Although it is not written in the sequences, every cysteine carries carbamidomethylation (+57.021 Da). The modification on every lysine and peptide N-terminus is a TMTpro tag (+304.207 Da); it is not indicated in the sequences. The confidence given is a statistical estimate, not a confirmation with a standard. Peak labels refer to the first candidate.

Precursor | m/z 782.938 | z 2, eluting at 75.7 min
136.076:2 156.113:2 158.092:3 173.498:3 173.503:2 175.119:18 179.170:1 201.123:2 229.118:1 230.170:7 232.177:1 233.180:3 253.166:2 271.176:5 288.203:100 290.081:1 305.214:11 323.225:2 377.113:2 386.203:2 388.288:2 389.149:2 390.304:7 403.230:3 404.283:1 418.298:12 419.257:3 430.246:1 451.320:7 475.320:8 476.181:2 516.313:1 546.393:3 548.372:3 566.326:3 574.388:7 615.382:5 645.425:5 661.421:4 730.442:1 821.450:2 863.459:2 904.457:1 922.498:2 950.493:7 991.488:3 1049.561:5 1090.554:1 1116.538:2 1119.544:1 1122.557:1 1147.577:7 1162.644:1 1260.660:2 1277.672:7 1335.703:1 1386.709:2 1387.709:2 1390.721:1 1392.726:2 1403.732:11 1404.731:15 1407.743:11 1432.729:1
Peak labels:
- y1 +R, 175.119
- y2 +L, 288.203
- y3 +D, 403.230
- y4 +I, 516.313
- y5 +V, 615.382
- y7 +CE, 904.457
- y8 +S, 991.488
- y9 +V, 1090.554
- y10 +G, 1147.577
- b1 +L, 418.298
- b2 +G, 475.320
- b3 +V, 574.388
- b4 +S, 661.421
- b5 +C, 821.450
- b6 +E, 950.493
- b7 +V, 1049.561
- b8 +I, 1162.644
- b9 +D, 1277.672
- y1-NH3, 158.092
- y2-NH3, 271.176
- y3-NH3, 386.203
- a1, 390.304
- a3, 546.393
- a6, 922.498
- int. EV-CO, 201.123
- int. EV, 229.118
- int. CE, 290.081
- int. SCE, 377.113
- int. CEV, 389.149
- int. VSCE, 476.181
- tag ion, 305.214
Proposed sequence: LGVSCEVIDLR
Confidence: 0.99
Next best: none close
Modified residues: only the fixed ones
Calculated monoisotopic mass: 1563.8615 Da
Protein's organism: Rattus norvegicus
Neutral mass: 1563.861 Da
Order not shown by the fragments: none

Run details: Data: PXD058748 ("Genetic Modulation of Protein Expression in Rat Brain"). Sample: Rattus norvegicus. The sample: material: whole brain. Enzyme used for proteolysis: trypsin. The instrument in this experiment was Orbitrap Fusion; ions were fragmented by HCD.